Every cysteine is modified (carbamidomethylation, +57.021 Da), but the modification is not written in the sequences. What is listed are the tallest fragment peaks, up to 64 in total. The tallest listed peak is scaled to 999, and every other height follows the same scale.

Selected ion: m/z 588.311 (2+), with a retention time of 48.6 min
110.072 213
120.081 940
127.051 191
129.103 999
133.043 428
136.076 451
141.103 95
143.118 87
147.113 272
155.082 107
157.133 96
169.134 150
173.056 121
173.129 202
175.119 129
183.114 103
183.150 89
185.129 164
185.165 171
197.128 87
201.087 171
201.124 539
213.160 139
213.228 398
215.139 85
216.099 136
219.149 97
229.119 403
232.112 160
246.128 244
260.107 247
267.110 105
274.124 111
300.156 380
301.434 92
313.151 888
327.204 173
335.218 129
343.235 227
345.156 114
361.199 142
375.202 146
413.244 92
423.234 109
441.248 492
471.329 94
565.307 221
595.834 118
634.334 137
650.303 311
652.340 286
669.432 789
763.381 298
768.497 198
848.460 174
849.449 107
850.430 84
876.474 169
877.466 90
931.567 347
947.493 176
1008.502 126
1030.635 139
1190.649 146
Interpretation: DLALLSSAEEK (confidence 99%)
Modifications: none
Elemental formula: C50H86N12O20
Calculated mass: 1174.6081 Da
Explained intensity: 24%
Source protein: Regulator of microtubule dynamics protein 1 (rmdn1, A7MBU4)
Location: 112-122
Observed mass: 1174.607 Da
Ions assigned: 129.103 is y1-H2O; 147.113 is y1; 201.124 is a2; 229.119 is b2; 300.156 is b3; 413.244 is b4; 650.303 is y6; 763.381 is y7; 876.474 is y8; 947.493 is y9

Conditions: organism=Danio rerio. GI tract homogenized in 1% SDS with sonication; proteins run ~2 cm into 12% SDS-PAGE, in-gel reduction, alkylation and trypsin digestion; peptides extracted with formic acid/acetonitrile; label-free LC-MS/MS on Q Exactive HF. Conditions of this sample: material: gastrointestinal tract. The protease here was trypsin. Run on Q Exactive HF, fragmented with HCD.